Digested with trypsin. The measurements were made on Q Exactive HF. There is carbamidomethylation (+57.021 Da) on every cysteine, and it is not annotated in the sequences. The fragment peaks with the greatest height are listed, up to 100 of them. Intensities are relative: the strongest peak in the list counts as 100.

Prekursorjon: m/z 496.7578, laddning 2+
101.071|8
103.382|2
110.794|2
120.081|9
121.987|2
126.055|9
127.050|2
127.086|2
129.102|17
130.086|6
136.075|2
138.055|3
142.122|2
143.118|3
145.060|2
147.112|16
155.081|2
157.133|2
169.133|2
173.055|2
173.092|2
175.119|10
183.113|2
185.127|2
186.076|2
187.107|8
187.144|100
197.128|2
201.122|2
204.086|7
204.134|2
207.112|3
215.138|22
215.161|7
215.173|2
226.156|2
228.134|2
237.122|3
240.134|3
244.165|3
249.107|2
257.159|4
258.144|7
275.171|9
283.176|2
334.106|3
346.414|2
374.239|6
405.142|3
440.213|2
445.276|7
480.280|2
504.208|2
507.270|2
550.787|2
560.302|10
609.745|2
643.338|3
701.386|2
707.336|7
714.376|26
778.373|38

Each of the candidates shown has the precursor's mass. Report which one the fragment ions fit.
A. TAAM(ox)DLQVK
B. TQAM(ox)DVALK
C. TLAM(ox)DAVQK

The answer is C. Counting the matched b and y ions gives 4 for A, 1 for B and 8 for C.

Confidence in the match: 0.99
Annotation: imm Q (101.07), y(1)-18 (129.10), y(1)-17 (130.09), y(1) (147.11), LA-28 internal (157.13), LA internal (185.13), a(2) (187.14), b(2)-18 (197.13), b(2) (215.14), VQ internal (228.13), y(2)-18 (257.16), y(2)-17 (258.14), y(2) (275.17), AM(ox)D internal (334.11), y(3) (374.24), AM(ox)DA internal (405.14), y(4) (445.28), y(5) (560.30), y(6)-64 (643.34), y(6) (707.34), y(7)-64 (714.38), y(7) (778.37)